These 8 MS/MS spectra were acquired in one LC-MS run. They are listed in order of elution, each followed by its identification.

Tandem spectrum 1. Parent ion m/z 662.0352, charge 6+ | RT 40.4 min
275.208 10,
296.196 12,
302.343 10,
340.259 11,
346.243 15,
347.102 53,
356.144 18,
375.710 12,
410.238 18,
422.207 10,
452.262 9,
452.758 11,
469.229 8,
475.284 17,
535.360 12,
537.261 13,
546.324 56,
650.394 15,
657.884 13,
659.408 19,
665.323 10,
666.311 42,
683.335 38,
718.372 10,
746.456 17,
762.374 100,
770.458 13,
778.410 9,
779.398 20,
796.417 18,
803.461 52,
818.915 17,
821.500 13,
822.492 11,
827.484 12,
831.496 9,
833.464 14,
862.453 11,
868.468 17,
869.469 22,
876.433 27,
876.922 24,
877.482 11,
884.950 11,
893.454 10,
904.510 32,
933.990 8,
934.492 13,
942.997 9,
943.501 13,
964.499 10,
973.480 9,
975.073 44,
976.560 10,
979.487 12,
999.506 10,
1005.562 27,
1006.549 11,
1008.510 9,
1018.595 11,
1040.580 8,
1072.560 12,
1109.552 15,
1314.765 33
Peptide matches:
1. QAKPEEIQQAIQHQGVVMPVVNPKPVITTGSIAEAKK via the M+3 peak, probability 90%
Bond coverage: 16 of 36
Precursor neutral mass: 3966.168 Da (M+3 peak)
Stretches of unproven order: Q1-E6, Q8-V16, P19-V21, P23-K24, P25-I27, G30-S31
Identified fragments:
275.208 10 (y2),
296.196 12 (int PVV),
302.343 10 (?),
340.259 11 (?),
346.243 15 (y3),
347.102 53 (?),
356.144 18 (int PEE),
375.710 12 (?),
410.238 18 (int PVVN),
422.207 10 (?),
452.262 9 (?),
452.758 11 (y9++),
469.229 8 (int PEEI),
475.284 17 (y4),
535.360 12 (int PKPVI),
537.261 13 (b5-NH3),
546.324 56 (y5),
650.394 15 (y19+++),
657.884 13 (y13++),
659.408 19 (y6),
665.323 10 (b6-H2O),
666.311 42 (b6-NH3),
683.335 38 (b6),
718.372 10 (?),
746.456 17 (?),
762.374 100 (?),
770.458 13 (y15++),
778.410 9 (b7-H2O),
779.398 20 (b7-NH3),
796.417 18 (b7),
803.461 52 (y8),
818.915 17 (?),
821.500 13 (?),
822.492 11 (?),
827.484 12 (y16++),
831.496 9 (?),
833.464 14 (?),
862.453 11 (?),
868.468 17 (?),
869.469 22 (?),
876.433 27 (?),
876.922 24 (?),
877.482 11 (?),
884.950 11 (b16-NH3++),
893.454 10 (b16++),
904.510 32 (y9),
933.990 8 (b17-H2O++),
934.492 13 (b17-NH3++),
942.997 9 (b17++),
943.501 13 (b17++ isotope),
964.499 10 (?),
973.480 9 (?),
975.073 44 (y19++),
976.560 10 (?),
979.487 12 (?),
999.506 10 (b18-H2O++),
1005.562 27 (y10),
1006.549 11 (?),
1008.510 9 (b18++),
1018.595 11 (?),
1040.580 8 (y20++),
1072.560 12 (?),
1109.552 15 (?),
1314.765 33 (y13)

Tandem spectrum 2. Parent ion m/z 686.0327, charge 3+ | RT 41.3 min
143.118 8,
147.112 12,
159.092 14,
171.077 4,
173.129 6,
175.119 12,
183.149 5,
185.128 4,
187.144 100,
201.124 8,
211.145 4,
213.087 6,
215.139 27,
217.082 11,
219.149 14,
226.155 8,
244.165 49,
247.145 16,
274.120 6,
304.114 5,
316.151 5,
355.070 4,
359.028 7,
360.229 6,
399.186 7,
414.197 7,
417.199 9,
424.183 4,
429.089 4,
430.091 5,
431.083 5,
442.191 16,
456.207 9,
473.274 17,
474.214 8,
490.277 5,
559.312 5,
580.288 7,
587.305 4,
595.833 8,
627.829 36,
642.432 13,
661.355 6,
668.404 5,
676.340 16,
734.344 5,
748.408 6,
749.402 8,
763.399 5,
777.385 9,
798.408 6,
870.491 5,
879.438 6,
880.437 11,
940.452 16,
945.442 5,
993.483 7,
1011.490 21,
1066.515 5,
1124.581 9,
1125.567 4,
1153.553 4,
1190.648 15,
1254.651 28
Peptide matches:
1. TISDLTGIPLVM[+15.9949]HGSSSVPK via the M+1 peak, probability 90%
Bond coverage: 9 of 19
Precursor neutral mass: 2055.076 Da (M+1 peak)
Stretches of unproven order: T1-I2, S3-D4, T6-I8, P9-V11, G14-V18
Identified fragments:
143.118 8 (?),
147.112 12 (y1),
159.092 14 (?),
171.077 4 (?),
173.129 6 (int IS-CO),
175.119 12 (?),
183.149 5 (int IP-CO),
185.128 4 (?),
187.144 100 (a2),
201.124 8 (int IS),
211.145 4 (int IP),
213.087 6 (?),
215.139 27 (b2),
217.082 11 (?),
219.149 14 (?),
226.155 8 (y2-H2O),
244.165 49 (y2),
247.145 16 (?),
274.120 6 (?),
304.114 5 (?),
316.151 5 (int ISD),
355.070 4 (?),
359.028 7 (?),
360.229 6 (?),
399.186 7 (b4-H2O),
414.197 7 (?),
417.199 9 (b4),
424.183 4 (?),
429.089 4 (?),
430.091 5 (?),
431.083 5 (?),
442.191 16 (?),
456.207 9 (?),
473.274 17 (?),
474.214 8 (?),
490.277 5 (?),
559.312 5 (?),
580.288 7 (?),
587.305 4 (y6-NH3),
595.833 8 (y12-CH4SO++),
627.829 36 (y12++),
642.432 13 (?),
661.355 6 (y7),
668.404 5 (?),
676.340 16 (?),
734.344 5 (?),
748.408 6 (?),
749.402 8 (?),
763.399 5 (y15++),
777.385 9 (?),
798.408 6 (y8),
870.491 5 (?),
879.438 6 (?),
880.437 11 (?),
940.452 16 (?),
945.442 5 (y9),
993.483 7 (?),
1011.490 21 (?),
1066.515 5 (?),
1124.581 9 (?),
1125.567 4 (?),
1153.553 4 (?),
1190.648 15 (y12-CH4SO),
1254.651 28 (y12)

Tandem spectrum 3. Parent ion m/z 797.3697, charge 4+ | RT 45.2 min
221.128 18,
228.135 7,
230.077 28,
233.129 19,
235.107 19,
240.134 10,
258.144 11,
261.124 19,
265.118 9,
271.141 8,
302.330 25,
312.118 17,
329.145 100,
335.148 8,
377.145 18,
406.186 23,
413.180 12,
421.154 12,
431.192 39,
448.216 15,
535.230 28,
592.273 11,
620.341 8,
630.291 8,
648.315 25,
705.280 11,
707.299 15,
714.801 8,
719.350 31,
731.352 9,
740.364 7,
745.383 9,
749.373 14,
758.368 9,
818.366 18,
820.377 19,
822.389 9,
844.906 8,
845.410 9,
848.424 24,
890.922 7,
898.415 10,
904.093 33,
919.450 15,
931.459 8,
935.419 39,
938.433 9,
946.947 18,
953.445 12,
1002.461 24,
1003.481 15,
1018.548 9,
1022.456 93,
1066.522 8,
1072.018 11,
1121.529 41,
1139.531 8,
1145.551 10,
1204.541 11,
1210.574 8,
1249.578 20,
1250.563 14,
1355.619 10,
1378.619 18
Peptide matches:
1. VNDFPYC[+57.0215]FHLLSGEKEQVSSEALEAC[+57.0215]R via the M+1 peak, probability 95%
Bond coverage: 16 of 26
Precursor neutral mass: 3185.450 Da (M+1 peak)
Stretches of unproven order: V1-D3, P5-C7, L11-K15, S20-E21, C26-R27
Identified fragments:
221.128 18 (?),
228.135 7 (int QV),
230.077 28 (int ND),
233.129 19 (int PY-CO),
235.107 19 (?),
240.134 10 (int EK-H2O),
258.144 11 (int EK),
261.124 19 (int PY),
265.118 9 (?),
271.141 8 (?),
302.330 25 (?),
312.118 17 (b3-NH3),
329.145 100 (b3),
335.148 8 (y2),
377.145 18 (int NDF),
406.186 23 (y3),
413.180 12 (?),
421.154 12 (int PYC[+57.0215]),
431.192 39 (?),
448.216 15 (?),
535.230 28 (y4),
592.273 11 (?),
620.341 8 (?),
630.291 8 (y5-H2O),
648.315 25 (y5),
705.280 11 (int PYC[+57.0215]FH),
707.299 15 (?),
714.801 8 (?),
719.350 31 (y6),
731.352 9 (?),
740.364 7 (?),
745.383 9 (?),
749.373 14 (?),
758.368 9 (?),
818.366 18 (int PYC[+57.0215]FHL),
820.377 19 (?),
822.389 9 (?),
844.906 8 (?),
845.410 9 (?),
848.424 24 (?),
890.922 7 (?),
898.415 10 (?),
904.093 33 (y23+++),
919.450 15 (?),
931.459 8 (?),
935.419 39 (y8),
938.433 9 (y17-NH3++),
946.947 18 (y17++),
953.445 12 (?),
1002.461 24 (?),
1003.481 15 (y18++),
1018.548 9 (?),
1022.456 93 (y9),
1066.522 8 (?),
1072.018 11 (y19++),
1121.529 41 (y10),
1139.531 8 (?),
1145.551 10 (y20++),
1204.541 11 (?),
1210.574 8 (?),
1249.578 20 (y11),
1250.563 14 (?),
1355.619 10 (y23++),
1378.619 18 (y12)

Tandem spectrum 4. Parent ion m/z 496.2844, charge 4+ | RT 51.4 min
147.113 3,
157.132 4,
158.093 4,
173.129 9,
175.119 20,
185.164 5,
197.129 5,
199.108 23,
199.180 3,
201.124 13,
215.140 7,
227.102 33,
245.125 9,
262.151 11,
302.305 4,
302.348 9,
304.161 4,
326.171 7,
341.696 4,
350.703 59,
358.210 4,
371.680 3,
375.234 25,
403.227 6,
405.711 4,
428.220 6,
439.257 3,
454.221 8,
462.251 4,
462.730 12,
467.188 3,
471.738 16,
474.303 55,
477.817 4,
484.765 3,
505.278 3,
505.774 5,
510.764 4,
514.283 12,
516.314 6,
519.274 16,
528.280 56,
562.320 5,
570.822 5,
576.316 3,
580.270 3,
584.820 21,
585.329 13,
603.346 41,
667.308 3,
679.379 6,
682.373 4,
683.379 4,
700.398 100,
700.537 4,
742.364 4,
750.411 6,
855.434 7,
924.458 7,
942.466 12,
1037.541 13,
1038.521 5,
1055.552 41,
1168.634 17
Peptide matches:
1. FKVDHDISLIIPEVLSR via the M+1 peak, probability 99%
Bond coverage: 10 of 16
Precursor neutral mass: 1981.108 Da (M+1 peak)
Stretches of unproven order: F1-D6, V14-L15
Identified fragments:
147.113 3 (?),
157.132 4 (?),
158.093 4 (y1-NH3),
173.129 9 (int IS-CO),
175.119 20 (y1),
185.164 5 (?),
197.129 5 (?),
199.108 23 (int PE-CO),
199.180 3 (?),
201.124 13 (int IS),
215.140 7 (?),
227.102 33 (int PE),
245.125 9 (y2-NH3),
262.151 11 (y2),
302.305 4 (?),
302.348 9 (?),
304.161 4 (?),
326.171 7 (int PEV),
341.696 4 (y6-H2O++),
350.703 59 (y6++),
358.210 4 (b3-NH3),
371.680 3 (b6++),
375.234 25 (?),
403.227 6 (?),
405.711 4 (?),
428.220 6 (b7++),
439.257 3 (int IPEV),
454.221 8 (?),
462.251 4 (?),
462.730 12 (b8-H2O++),
467.188 3 (int VDHD),
471.738 16 (b8++),
474.303 55 (y4),
477.817 4 (?),
484.765 3 (?),
505.278 3 (?),
505.774 5 (?),
510.764 4 (?),
514.283 12 (?),
516.314 6 (?),
519.274 16 (b9-H2O++),
528.280 56 (b9++),
562.320 5 (?),
570.822 5 (?),
576.316 3 (?),
580.270 3 (?),
584.820 21 (b10++),
585.329 13 (y5-H2O),
603.346 41 (y5),
667.308 3 (?),
679.379 6 (?),
682.373 4 (?),
683.379 4 (?),
700.398 100 (y6),
700.537 4 (?),
742.364 4 (?),
750.411 6 (?),
855.434 7 (b7),
924.458 7 (b8-H2O),
942.466 12 (b8),
1037.541 13 (b9-H2O),
1038.521 5 (b9-NH3),
1055.552 41 (b9),
1168.634 17 (b10)

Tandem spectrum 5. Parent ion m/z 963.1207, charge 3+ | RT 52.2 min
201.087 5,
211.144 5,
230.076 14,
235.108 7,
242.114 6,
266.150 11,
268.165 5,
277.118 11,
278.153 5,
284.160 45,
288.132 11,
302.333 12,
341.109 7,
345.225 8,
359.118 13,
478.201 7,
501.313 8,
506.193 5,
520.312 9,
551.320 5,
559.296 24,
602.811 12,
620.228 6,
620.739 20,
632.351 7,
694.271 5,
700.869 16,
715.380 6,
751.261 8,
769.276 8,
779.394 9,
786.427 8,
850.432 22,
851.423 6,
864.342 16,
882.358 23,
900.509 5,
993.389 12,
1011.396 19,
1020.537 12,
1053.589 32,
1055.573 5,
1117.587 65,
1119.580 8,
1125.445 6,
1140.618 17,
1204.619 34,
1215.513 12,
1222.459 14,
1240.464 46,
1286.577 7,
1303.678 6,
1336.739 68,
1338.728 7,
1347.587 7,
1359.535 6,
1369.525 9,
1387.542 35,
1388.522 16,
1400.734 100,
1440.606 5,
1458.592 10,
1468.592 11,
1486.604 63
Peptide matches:
1. EGGPHC[+57.0215]MLEGGDFVPVSPGLAM[+15.9949]MGVGLR via the M+1 peak, probability 90%
2. EGGPHC[+57.0215]MLEGGDFVPVSPGLAMM[+15.9949]GVGLR via the M+1 peak, probability 5%
Bond coverage: 17 of 27
Precursor neutral mass: 2886.340 Da (M+1 peak)
Stretches of unproven order: E1-H5, C6-M7, G19-L20, G24-V25, G26-R28
Identified fragments, assuming the first:
201.087 5 (?),
211.144 5 (?),
230.076 14 (int GGD),
235.108 7 (?),
242.114 6 (int SPG),
266.150 11 (int PVS-H2O),
268.165 5 (int PGL),
277.118 11 (?),
278.153 5 (?),
284.160 45 (int PVS),
288.132 11 (?),
302.333 12 (?),
341.109 7 (?),
345.225 8 (y3),
359.118 13 (int EGGD),
478.201 7 (b5),
501.313 8 (y5),
506.193 5 (?),
520.312 9 (?),
551.320 5 (int PVSPGL),
559.296 24 (y11++),
602.811 12 (y12++),
620.228 6 (b6-H2O),
620.739 20 (b12++),
632.351 7 (y6),
694.271 5 (b13++),
700.869 16 (y14++),
715.380 6 (?),
751.261 8 (b7-H2O),
769.276 8 (b7),
779.394 9 (y7),
786.427 8 (y8-CH4SO),
850.432 22 (y8),
851.423 6 (?),
864.342 16 (b8-H2O),
882.358 23 (b8),
900.509 5 (?),
993.389 12 (b9-H2O),
1011.396 19 (b9),
1020.537 12 (y10),
1053.589 32 (y11-CH4SO),
1055.573 5 (?),
1117.587 65 (y11),
1119.580 8 (?),
1125.445 6 (b11),
1140.618 17 (y12-CH4SO),
1204.619 34 (y12),
1215.513 12 (?),
1222.459 14 (b12-H2O),
1240.464 46 (b12),
1286.577 7 (?),
1303.678 6 (y13),
1336.739 68 (y14-CH4SO),
1338.728 7 (?),
1347.587 7 (b27-H2O++),
1359.535 6 (a13),
1369.525 9 (b13-H2O),
1387.542 35 (b13),
1388.522 16 (?),
1400.734 100 (y14),
1440.606 5 (?),
1458.592 10 (?),
1468.592 11 (b14-H2O),
1486.604 63 (b14)

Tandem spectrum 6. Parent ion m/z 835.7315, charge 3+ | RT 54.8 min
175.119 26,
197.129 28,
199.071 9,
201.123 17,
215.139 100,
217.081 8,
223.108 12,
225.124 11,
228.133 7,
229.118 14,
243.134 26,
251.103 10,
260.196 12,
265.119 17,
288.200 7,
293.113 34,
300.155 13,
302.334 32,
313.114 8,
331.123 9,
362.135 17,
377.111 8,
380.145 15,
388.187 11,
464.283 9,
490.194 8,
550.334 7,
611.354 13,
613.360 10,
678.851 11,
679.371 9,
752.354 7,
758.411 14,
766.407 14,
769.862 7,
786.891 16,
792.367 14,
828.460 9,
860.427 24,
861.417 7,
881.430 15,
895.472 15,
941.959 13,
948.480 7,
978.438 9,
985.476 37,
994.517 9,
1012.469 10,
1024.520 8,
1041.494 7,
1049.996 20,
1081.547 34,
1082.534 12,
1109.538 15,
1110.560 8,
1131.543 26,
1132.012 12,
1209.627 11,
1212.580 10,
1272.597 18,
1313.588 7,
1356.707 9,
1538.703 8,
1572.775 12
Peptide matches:
1. EIYESYFTDFKGEHFFGFLK via the M+1 peak, probability 99%
Bond coverage: 15 of 19
Precursor neutral mass: 2504.173 Da (M+1 peak)
Stretches of unproven order: E1-I2, T8-D9, G17-F18, L19-K20
Identified fragments:
175.119 26 (?),
197.129 28 (?),
199.071 9 (int ES-H2O),
201.123 17 (?),
215.139 100 (a2),
217.081 8 (int ES),
223.108 12 (int SY-CO),
225.124 11 (b2-H2O),
228.133 7 (?),
229.118 14 (?),
243.134 26 (b2),
251.103 10 (int SY),
260.196 12 (y2),
265.119 17 (int YE-CO),
288.200 7 (?),
293.113 34 (int YE),
300.155 13 (?),
302.334 32 (?),
313.114 8 (?),
331.123 9 (?),
362.135 17 (int YES-H2O),
377.111 8 (?),
380.145 15 (int YES),
388.187 11 (b3-H2O),
464.283 9 (y4),
490.194 8 (?),
550.334 7 (?),
611.354 13 (y5),
613.360 10 (?),
678.851 11 (y11++),
679.371 9 (?),
752.354 7 (?),
758.411 14 (y6),
766.407 14 (?),
769.862 7 (?),
786.891 16 (y13++),
792.367 14 (?),
828.460 9 (?),
860.427 24 (y14++),
861.417 7 (?),
881.430 15 (?),
895.472 15 (y7),
941.959 13 (y15++),
948.480 7 (?),
978.438 9 (?),
985.476 37 (y16++),
994.517 9 (?),
1012.469 10 (?),
1024.520 8 (y8),
1041.494 7 (y17-NH3++),
1049.996 20 (y17++),
1081.547 34 (y9),
1082.534 12 (?),
1109.538 15 (?),
1110.560 8 (?),
1131.543 26 (y18++),
1132.012 12 (?),
1209.627 11 (y10),
1212.580 10 (?),
1272.597 18 (?),
1313.588 7 (?),
1356.707 9 (y11),
1538.703 8 (?),
1572.775 12 (y13)

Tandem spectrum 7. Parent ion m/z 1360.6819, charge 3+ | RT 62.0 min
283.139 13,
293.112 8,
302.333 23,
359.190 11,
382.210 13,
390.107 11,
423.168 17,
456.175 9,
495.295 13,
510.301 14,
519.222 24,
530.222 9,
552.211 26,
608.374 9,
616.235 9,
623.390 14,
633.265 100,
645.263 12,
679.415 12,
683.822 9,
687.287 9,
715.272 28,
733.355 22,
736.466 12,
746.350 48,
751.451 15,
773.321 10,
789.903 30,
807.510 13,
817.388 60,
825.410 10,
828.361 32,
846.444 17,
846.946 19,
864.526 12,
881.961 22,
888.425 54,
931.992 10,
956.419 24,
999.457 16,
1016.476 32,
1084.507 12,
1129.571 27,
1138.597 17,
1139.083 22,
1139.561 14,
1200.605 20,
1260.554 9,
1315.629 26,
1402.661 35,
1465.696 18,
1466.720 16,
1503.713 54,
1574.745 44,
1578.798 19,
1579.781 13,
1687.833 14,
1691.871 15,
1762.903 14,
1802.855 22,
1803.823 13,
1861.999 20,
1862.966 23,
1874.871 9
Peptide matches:
1. C[+57.0215]VYEYIQKPNAVILAVSAANADLATSDALQAAINC[+57.0215]DPK via the M+2 peak, probability 95%
Bond coverage: 27 of 37
Precursor neutral mass: 4079.024 Da (M+2 peak)
Stretches of unproven order: C1-Y3, P9-A11, S17-A21, D36-K38
Identified fragments:
283.139 13 (int PNA),
293.112 8 (int YE),
302.333 23 (?),
359.190 11 (y3),
382.210 13 (int PNAV),
390.107 11 (int NC[+57.0215]D),
423.168 17 (b3),
456.175 9 (int YEY),
495.295 13 (int PNAVI),
510.301 14 (?),
519.222 24 (y4),
530.222 9 (?),
552.211 26 (b4),
608.374 9 (int PNAVIL),
616.235 9 (y5-NH3),
623.390 14 (?),
633.265 100 (y5),
645.263 12 (?),
679.415 12 (?),
683.822 9 (b11++),
687.287 9 (?),
715.272 28 (b5),
733.355 22 (b12++),
736.466 12 (?),
746.350 48 (y6),
751.451 15 (?),
773.321 10 (?),
789.903 30 (b13++),
807.510 13 (?),
817.388 60 (y7),
825.410 10 (?),
828.361 32 (b6),
846.444 17 (b14++),
846.946 19 (b14++ isotope),
864.526 12 (?),
881.961 22 (b15++),
888.425 54 (y8),
931.992 10 (?),
956.419 24 (b7),
999.457 16 (y9-NH3),
1016.476 32 (y9),
1084.507 12 (b8),
1129.571 27 (y10),
1138.597 17 (b21++),
1139.083 22 (?),
1139.561 14 (?),
1200.605 20 (y11),
1260.554 9 (?),
1315.629 26 (y12),
1402.661 35 (y13),
1465.696 18 (b12),
1466.720 16 (b28-NH3++),
1503.713 54 (y14),
1574.745 44 (y15),
1578.798 19 (b13),
1579.781 13 (?),
1687.833 14 (y16),
1691.871 15 (b14),
1762.903 14 (b15),
1802.855 22 (y17),
1803.823 13 (?),
1861.999 20 (b16),
1862.966 23 (?),
1874.871 9 (?)

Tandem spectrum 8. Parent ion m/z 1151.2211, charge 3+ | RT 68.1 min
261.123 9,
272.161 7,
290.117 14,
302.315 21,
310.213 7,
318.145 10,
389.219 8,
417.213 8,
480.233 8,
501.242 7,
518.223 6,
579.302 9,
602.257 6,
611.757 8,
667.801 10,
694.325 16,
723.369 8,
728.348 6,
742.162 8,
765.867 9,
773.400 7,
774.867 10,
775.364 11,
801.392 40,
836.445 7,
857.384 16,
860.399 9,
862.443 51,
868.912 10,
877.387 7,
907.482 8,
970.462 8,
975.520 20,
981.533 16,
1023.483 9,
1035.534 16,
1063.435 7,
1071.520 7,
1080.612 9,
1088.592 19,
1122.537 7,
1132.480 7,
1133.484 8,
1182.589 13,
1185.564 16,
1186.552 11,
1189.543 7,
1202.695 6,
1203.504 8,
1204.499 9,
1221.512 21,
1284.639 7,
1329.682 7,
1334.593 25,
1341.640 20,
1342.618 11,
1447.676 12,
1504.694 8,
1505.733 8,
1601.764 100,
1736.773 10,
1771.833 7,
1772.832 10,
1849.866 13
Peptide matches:
1. LSHYFNDDASALLTMGLPYGVNTLYDVMMAK via the M+1 peak, probability 99%
Bond coverage: 19 of 30
Precursor neutral mass: 3450.641 Da (M+1 peak)
Stretches of unproven order: L1-Y4, F5-D7, D8-A9, S10-A11, M15-G16, M28-K31
Identified fragments:
261.123 9 (int PY),
272.161 7 (int SAL),
290.117 14 (int TMG),
302.315 21 (?),
310.213 7 (?),
318.145 10 (int PYG),
389.219 8 (?),
417.213 8 (int PYGV),
480.233 8 (y4),
501.242 7 (b4),
518.223 6 (?),
579.302 9 (y5),
602.257 6 (b11-H2O++),
611.757 8 (?),
667.801 10 (b12++),
694.325 16 (y6),
723.369 8 (?),
728.348 6 (?),
742.162 8 (?),
765.867 9 (b14-H2O++),
773.400 7 (?),
774.867 10 (b14++),
775.364 11 (b14++ isotope),
801.392 40 (y14++),
836.445 7 (?),
857.384 16 (y7),
860.399 9 (b16-NH3++),
862.443 51 (?),
868.912 10 (b16++),
877.387 7 (b7),
907.482 8 (?),
970.462 8 (y8),
975.520 20 (?),
981.533 16 (?),
1023.483 9 (?),
1035.534 16 (?),
1063.435 7 (b9),
1071.520 7 (y9),
1080.612 9 (?),
1088.592 19 (?),
1122.537 7 (?),
1132.480 7 (b10-H2O),
1133.484 8 (b10-H2O isotope),
1182.589 13 (?),
1185.564 16 (y10),
1186.552 11 (?),
1189.543 7 (?),
1202.695 6 (?),
1203.504 8 (b11-H2O),
1204.499 9 (b11-NH3),
1221.512 21 (b11),
1284.639 7 (y11),
1329.682 7 (?),
1334.593 25 (b12),
1341.640 20 (y12),
1342.618 11 (?),
1447.676 12 (b13),
1504.694 8 (y13),
1505.733 8 (?),
1601.764 100 (y14),
1736.773 10 (b16),
1771.833 7 (?),
1772.832 10 (?),
1849.866 13 (b17)

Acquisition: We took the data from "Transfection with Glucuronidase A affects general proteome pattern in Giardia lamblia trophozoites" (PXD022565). Organism: Giardia duodenalis assemblage B. Conditions of this sample: strain: WBC6; material: trophozoites; genotype: wild type (untransfected); medium: modified TYI-S-33. Enzyme: trypsin. Fragmentation by HCD; spectra measured on Q Exactive HF.